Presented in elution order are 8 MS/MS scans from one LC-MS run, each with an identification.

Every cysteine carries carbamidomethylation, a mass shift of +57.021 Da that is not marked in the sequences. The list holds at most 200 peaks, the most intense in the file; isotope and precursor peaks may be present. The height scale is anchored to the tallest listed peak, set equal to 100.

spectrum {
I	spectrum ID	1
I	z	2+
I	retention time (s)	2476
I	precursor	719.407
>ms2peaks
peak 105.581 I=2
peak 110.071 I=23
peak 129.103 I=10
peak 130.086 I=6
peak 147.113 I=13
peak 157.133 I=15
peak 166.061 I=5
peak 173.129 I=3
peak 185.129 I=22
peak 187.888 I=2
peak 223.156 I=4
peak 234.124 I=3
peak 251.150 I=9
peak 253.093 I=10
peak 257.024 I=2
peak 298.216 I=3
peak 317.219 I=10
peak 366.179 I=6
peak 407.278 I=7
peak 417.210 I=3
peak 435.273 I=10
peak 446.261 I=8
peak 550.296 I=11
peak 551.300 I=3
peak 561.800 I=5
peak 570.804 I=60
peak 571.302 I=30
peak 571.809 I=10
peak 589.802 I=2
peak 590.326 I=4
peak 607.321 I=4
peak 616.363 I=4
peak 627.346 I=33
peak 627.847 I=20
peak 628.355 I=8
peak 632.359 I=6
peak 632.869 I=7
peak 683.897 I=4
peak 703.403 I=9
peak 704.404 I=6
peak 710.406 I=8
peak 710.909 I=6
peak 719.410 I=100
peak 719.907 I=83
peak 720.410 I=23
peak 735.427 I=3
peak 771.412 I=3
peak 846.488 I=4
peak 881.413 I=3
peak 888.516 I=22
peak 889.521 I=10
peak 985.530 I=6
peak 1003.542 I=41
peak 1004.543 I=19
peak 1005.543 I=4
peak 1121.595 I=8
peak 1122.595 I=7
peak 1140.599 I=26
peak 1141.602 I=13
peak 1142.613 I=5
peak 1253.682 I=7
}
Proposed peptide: AIIHDGKSGIEGLK 0.99
Matched intensity: 93%
Protein match: Oxidoreductase (BATR1942_07305, A0ABN3Z8R7)
Residues: 3-16
Protein's organism: Bacillus atrophaeus
Observed mass: 1436.799 Da
Fragment assignments:
  719.410 parent++
  719.907 parent++ isotope
  570.804 y11++
  1003.542 y10
  627.346 y12++
  571.302 y11++ isotope
  1140.599 y11
  110.071 immonium H
  720.410 parent++ 2nd isotope
  185.129 b2
  888.516 y9
  627.847 y12++ isotope
  1004.543 y10 isotope
  157.133 a2
  1141.602 y11 isotope
  147.113 y1
  550.296 b5
  889.521 y9 isotope
  571.809 y11++ 2nd isotope
  253.093 internal HD
  435.273 b4
  129.103 y1-H2O
  317.219 y3
  703.403 y7
  251.150 internal IH
  710.406 parent-H2O++
  446.261 y4
  1121.595 b11
  407.278 a4
  1122.595 b11 isotope
  1253.682 y12
  710.909 parent-H2O++ isotope
  130.086 y1-NH3
  366.179 internal IHD
  704.404 y7 isotope
  985.530 y10-H2O
  561.800 y11-H2O++
  1142.613 y11 2nd isotope
  223.156 internal IH-CO
  1005.543 y10 2nd isotope
  616.363 y6
  607.321 b6
  683.897 y13++
  298.216 b3
  735.427 b7
  551.300 b5 isotope

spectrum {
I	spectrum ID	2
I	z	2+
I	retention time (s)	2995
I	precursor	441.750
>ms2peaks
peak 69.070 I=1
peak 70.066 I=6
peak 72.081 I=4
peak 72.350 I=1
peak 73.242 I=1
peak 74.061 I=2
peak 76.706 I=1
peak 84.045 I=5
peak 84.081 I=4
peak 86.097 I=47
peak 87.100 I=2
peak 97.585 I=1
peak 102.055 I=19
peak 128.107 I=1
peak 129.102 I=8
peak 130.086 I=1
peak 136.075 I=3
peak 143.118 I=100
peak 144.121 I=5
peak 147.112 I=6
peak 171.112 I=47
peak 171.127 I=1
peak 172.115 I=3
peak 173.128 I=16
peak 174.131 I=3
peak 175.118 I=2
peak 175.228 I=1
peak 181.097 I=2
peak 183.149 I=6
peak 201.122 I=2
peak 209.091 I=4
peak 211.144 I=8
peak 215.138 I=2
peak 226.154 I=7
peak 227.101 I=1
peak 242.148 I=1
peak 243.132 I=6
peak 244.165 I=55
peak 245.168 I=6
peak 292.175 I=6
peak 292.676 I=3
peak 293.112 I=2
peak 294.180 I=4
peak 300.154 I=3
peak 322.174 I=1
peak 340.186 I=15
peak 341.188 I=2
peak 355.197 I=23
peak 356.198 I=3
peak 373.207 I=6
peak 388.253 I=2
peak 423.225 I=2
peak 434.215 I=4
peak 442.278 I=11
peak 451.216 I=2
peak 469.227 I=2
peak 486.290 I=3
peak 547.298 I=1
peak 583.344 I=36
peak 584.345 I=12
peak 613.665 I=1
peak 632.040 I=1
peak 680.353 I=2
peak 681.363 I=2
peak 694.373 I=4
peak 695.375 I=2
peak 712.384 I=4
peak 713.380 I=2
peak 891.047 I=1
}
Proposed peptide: GLEPIEPK 0.99
Matched intensity: 85%
Protein match: Citrate synthase (BATR1942_12355, A0ABM5LZZ4)
Residues: 140-147
Protein's organism: Bacillus atrophaeus
Observed mass: 881.485 Da
Fragment assignments:
  143.118 a2
  244.165 y2
  171.112 b2
  86.097 immonium L/I
  583.344 y5
  355.197 y3-H2O
  102.055 immonium E
  340.186 internal LEP
  584.345 y5 isotope
  129.102 y1-H2O
  211.144 internal PI
  226.154 y2-H2O
  70.066 immonium P
  183.149 internal PI-CO
  243.132 internal LE
  373.207 y3
  292.175 y5++
  147.112 y1
  245.168 y2 isotope
  144.121 a2 isotope
  84.045 immonium E-H2O
  209.091 internal EP-H2O
  694.373 y6-H2O
  712.384 y6
  84.081 immonium K-NH3
  172.115 b2 isotope
  356.198 y3-H2O isotope
  486.290 y4
  292.676 y5++ isotope
  300.154 b3
  469.227 internal EPIE
  695.375 y6-H2O isotope
  87.100 immonium L/I isotope
  215.138 internal LE-CO
  341.188 internal LEP isotope
  227.101 internal EP
  322.174 internal LEP-H2O
  130.086 y1-NH3

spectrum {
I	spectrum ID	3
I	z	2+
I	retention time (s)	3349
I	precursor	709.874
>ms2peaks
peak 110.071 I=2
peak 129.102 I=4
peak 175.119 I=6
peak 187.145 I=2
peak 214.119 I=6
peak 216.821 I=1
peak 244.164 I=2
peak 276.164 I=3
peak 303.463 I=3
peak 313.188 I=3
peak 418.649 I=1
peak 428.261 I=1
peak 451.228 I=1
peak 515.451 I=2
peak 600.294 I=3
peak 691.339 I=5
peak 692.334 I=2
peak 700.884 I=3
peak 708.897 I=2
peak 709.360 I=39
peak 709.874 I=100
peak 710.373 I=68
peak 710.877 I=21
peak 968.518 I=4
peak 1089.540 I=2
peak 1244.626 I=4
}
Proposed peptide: VNVAIREGEFER 0.90
Matched intensity: 74%
Protein match: 2,3-bisphosphoglycerate-independent phosphoglycerate mutase (gpmI, A0ABN3ZDW6)
Residues: 82-93
Protein's organism: Bacillus atrophaeus
Observed mass: 1417.733 Da
Fragment assignments:
  709.874 parent++
  710.373 parent++ isotope
  710.877 parent++ 2nd isotope
  175.119 y1
  214.119 b2
  1244.626 b11
  968.518 b9
  313.188 b3
  1089.540 y9-NH3
  451.228 y3

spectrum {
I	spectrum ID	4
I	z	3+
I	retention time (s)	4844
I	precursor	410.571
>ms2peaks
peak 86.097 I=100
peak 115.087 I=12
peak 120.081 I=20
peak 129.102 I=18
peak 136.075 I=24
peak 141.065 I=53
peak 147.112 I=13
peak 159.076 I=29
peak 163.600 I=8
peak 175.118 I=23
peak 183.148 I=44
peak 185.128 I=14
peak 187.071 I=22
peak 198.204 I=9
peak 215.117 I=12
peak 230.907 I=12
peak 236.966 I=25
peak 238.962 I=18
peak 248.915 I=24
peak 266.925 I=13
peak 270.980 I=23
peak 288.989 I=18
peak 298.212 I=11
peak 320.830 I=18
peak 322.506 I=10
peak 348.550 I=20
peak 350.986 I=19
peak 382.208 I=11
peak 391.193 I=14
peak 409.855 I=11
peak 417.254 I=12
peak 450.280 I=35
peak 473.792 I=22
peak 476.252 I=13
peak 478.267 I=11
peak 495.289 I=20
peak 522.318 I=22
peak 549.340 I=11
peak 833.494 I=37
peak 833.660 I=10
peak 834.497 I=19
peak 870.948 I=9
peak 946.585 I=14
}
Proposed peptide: ADPLGNLVFRK 0.99
Matched intensity: 47%
Protein match: ScoA (BATR1942_17515, A0ABN3ZFS5)
Residues: 161-171
Protein's organism: Bacillus atrophaeus
Observed mass: 1228.691 Da
Fragment assignments:
  86.097 immonium L/I
  833.494 y7
  450.280 y3
  159.076 a2
  473.792 y8++
  187.071 b2
  522.318 y9++
  348.550 y9+++
  120.081 immonium F
  495.289 internal PLGNL
  834.497 y7 isotope
  129.102 y1-H2O
  946.585 y8
  147.112 y1
  417.254 y7++
  382.208 internal PLGN

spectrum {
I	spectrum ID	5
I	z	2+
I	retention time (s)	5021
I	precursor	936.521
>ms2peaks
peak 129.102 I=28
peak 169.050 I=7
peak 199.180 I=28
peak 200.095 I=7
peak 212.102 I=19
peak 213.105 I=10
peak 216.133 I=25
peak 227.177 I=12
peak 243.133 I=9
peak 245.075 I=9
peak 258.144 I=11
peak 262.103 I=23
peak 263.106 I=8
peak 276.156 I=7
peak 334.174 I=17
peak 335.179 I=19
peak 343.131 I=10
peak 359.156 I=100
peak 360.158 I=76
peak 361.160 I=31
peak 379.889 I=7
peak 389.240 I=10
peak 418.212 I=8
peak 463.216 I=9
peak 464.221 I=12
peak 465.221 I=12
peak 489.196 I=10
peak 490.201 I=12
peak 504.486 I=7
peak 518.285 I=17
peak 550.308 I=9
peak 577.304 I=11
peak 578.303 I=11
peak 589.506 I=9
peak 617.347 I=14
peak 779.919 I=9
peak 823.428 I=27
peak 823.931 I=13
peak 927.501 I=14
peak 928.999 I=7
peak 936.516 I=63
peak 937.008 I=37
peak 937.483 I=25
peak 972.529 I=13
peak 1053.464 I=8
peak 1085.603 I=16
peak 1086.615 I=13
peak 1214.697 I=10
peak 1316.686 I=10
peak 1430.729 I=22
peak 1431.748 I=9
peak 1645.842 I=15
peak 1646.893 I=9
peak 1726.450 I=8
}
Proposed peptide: LISKDTELNLQVEIEK 0.99
Matched intensity: 35%
Protein match: Glycosyltransferase (BATR1942_14760, A0ABM5M178)
Residues: 481-496
Protein's organism: Bacillus atrophaeus
Observed mass: 1871.027 Da
Fragment assignments:
  936.516 parent++
  129.102 y1-H2O
  199.180 a2
  823.428 y14++
  1430.729 y12
  518.285 y4
  1085.603 y9
  1645.842 y14
  927.501 parent-H2O++
  617.347 y5
  972.529 y8
  1086.615 y9 isotope
  823.931 y14++ isotope
  227.177 b2
  258.144 y2-H2O
  389.240 y3
  779.919 y13++
  276.156 y2

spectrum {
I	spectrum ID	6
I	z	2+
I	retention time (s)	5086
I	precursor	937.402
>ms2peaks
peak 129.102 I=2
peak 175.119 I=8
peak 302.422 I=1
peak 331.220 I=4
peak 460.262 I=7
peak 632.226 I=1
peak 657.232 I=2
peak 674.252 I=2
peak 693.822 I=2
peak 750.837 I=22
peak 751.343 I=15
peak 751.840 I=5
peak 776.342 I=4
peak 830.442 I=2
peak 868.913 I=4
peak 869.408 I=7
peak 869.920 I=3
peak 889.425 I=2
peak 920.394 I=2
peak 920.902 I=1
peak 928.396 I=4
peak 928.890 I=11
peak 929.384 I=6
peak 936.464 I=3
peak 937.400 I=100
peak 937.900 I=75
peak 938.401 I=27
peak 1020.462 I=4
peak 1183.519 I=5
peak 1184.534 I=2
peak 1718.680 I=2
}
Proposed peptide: SGNDNWYMLSMDERR 0.90
Matched intensity: 91%
Protein match: Coproheme decarboxylase (chdC, A0ABN3ZEB8)
Residues: 157-171
Protein's organism: Bacillus atrophaeus
Observed mass: 1872.789 Da
Fragment assignments:
  937.400 parent++
  937.900 parent++ isotope
  938.401 parent++ 2nd isotope
  750.837 y11++
  751.343 y11++ isotope
  928.890 parent-NH3++
  175.119 y1
  460.262 y3
  929.384 parent-NH3++ isotope
  1183.519 y9-NH3
  751.840 y11++ 2nd isotope
  928.396 parent-H2O++
  331.220 y2
  1020.462 y8-NH3
  776.342 y6-NH3
  657.232 b6-NH3
  889.425 y7-NH3
  693.822 y10++
  674.252 b6

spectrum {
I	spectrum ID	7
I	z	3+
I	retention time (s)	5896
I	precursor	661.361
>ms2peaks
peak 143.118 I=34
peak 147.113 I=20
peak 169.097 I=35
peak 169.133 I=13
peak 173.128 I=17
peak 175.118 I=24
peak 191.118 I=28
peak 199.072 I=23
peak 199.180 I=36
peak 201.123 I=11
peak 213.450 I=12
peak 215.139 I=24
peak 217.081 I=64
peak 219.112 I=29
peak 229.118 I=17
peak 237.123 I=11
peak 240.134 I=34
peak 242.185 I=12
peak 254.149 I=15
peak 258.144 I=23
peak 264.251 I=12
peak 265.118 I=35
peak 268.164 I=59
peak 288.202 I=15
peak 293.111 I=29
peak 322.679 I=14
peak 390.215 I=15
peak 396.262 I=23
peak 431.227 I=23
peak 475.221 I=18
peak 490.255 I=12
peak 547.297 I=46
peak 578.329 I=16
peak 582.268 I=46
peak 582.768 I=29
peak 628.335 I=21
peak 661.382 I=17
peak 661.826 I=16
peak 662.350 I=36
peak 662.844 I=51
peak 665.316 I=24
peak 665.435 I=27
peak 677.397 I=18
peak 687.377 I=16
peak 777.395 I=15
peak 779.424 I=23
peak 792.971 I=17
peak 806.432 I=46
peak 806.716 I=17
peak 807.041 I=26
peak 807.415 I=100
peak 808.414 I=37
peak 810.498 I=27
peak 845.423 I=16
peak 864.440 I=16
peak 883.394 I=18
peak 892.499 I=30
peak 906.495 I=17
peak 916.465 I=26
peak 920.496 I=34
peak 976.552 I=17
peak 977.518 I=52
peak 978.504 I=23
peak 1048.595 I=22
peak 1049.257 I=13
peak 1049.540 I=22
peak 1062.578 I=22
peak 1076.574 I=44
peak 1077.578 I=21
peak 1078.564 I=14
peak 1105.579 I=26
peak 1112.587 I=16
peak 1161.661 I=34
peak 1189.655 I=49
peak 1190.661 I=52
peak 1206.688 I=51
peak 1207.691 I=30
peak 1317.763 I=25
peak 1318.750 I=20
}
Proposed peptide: YRNLPYIGVLKPAVYES 0.99
Matched intensity: 37%
Protein match: Hypoxanthine phosphoribosyltransferase (BATR1942_18950, A0ABN3ZKK4)
Residues: 163-179
Protein's organism: Bacillus atrophaeus
Observed mass: 1981.061 Da
Fragment assignments:
  807.415 b6
  217.081 y2-H2O
  268.164 internal PAV
  1190.661 b10 isotope
  977.518 b8
  1189.655 b10
  547.297 b4
  1076.574 b9
  808.414 b6 isotope
  920.496 b7
  892.499 a7
  1317.763 b11
  665.316 y6
  431.227 internal PYIG
  396.262 internal KPAV
  1062.578 y10
  1048.595 a9
  1077.578 b9 isotope
  792.971 b14++
  906.495 y8
  322.679 b5++

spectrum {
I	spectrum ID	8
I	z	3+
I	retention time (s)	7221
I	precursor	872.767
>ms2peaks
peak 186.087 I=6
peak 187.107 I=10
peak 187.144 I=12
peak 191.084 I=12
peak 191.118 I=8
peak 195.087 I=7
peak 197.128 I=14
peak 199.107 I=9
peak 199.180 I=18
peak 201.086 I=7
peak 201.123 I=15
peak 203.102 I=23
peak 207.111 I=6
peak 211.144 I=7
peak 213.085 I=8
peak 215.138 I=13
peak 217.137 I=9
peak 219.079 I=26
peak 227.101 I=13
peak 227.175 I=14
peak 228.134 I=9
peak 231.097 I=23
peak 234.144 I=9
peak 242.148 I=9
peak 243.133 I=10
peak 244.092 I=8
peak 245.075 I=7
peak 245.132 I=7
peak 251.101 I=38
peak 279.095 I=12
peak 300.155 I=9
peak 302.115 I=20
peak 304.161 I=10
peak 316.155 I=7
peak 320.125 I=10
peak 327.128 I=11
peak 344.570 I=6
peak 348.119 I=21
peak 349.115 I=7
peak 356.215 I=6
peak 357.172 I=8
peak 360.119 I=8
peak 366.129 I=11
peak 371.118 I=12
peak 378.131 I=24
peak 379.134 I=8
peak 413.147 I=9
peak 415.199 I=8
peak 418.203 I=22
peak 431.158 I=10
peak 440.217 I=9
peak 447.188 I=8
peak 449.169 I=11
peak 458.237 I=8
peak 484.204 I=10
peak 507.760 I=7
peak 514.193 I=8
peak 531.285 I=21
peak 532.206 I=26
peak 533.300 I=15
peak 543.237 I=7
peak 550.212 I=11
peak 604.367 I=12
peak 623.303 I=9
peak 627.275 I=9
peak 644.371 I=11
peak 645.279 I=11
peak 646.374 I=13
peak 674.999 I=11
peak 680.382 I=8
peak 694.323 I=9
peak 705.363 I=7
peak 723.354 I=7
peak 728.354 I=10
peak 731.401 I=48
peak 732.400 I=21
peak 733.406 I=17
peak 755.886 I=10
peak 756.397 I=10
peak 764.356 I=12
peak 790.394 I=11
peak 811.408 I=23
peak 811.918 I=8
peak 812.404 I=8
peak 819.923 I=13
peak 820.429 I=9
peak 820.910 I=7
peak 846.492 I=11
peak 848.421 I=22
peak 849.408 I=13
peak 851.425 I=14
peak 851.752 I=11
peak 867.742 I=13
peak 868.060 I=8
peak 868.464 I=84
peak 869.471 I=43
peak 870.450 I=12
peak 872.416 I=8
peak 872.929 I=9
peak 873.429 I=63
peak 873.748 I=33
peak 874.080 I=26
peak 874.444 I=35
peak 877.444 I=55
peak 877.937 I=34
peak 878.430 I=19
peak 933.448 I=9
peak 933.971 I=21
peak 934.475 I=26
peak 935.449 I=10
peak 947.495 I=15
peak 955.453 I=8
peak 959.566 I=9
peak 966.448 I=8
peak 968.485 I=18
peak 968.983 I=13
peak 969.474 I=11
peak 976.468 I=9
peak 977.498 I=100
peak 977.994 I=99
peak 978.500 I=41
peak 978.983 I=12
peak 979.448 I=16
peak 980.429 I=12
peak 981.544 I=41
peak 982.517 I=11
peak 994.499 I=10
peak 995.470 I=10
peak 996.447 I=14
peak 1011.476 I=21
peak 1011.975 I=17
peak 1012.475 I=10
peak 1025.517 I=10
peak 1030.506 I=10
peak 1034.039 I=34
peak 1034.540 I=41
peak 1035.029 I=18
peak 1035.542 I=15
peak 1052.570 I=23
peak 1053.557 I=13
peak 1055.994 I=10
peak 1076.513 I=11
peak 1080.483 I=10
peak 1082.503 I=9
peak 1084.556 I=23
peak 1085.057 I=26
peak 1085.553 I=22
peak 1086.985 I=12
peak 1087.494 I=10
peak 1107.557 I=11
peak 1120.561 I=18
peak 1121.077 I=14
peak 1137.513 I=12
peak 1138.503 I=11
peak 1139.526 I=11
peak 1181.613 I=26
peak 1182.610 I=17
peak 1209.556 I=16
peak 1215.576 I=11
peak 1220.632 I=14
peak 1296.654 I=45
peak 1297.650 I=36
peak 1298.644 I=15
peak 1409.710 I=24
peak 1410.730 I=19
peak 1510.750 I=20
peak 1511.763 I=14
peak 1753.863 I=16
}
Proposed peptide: TEM(ox)ATISIDQTIDEAIHSIINER 0.99
Matched intensity: 55%
Protein match: YugS (BATR1942_13485, A0ABN3ZC52)
Residues: 224-246
Protein's organism: Bacillus atrophaeus
Observed mass: 2615.279 Da
Fragment assignments:
  977.498 y17++
  977.994 y17++ isotope
  868.464 y7
  877.444 y15++
  731.401 y6
  1296.654 y11
  869.471 y7 isotope
  1034.540 y18++ isotope
  978.500 y17++ 2nd isotope
  981.544 y8
  1297.650 y11 isotope
  1034.039 y18++
  219.079 internal M(ox)A
  1085.057 y19++ isotope
  1181.613 y10
  532.206 b5-H2O
  934.475 y16++ isotope
  378.131 b3
  1409.710 y12
  231.097 b2
  1052.570 y9
  1084.556 y19++
  811.408 y14-NH3++
  203.102 a2
  418.203 y3
  1085.553 y19++ 2nd isotope
  348.119 internal EM(ox)A
  933.971 y16++
  732.400 y6 isotope
  531.285 y4
  302.115 internal M(ox)AT-H2O
  1510.750 y13
  968.485 y17-H2O++
  199.180 internal II-CO
  1182.610 y10 isotope
  733.406 y6 2nd isotope
  1753.863 y15
  1298.644 y11 2nd isotope
  201.123 internal IS
  1511.763 y13 isotope
  227.175 internal II
  851.425 y7-NH3
  197.128 internal TI-H2O
  968.983 y17-H2O++ isotope
  819.923 y14++
  215.138 internal TI
  191.084 internal M(ox)A-CO
  187.144 internal TI-CO
  449.169 b4
  550.212 b5
  645.279 b6-H2O
  644.371 y5
  304.161 y2
  320.125 internal M(ox)AT
  1025.517 y18-NH3++
  431.158 b4-H2O
  755.886 y13++
  820.429 y14++ isotope
  228.134 internal IN
  360.119 b3-H2O
  213.085 b2-H2O
  244.092 internal DQ
  379.134 b3 isotope
  705.363 y12++
  201.086 internal EA
  245.075 internal DE

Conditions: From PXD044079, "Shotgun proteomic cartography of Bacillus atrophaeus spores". The sample under study is from Bacillus atrophaeus ATCC 9372. Experimental condition: strain: ATCC 9372; material: spores; extract: SDS-PAGE single band, trypsin digest. For digestion, trypsin was used. Spectra were acquired on Q Exactive HF.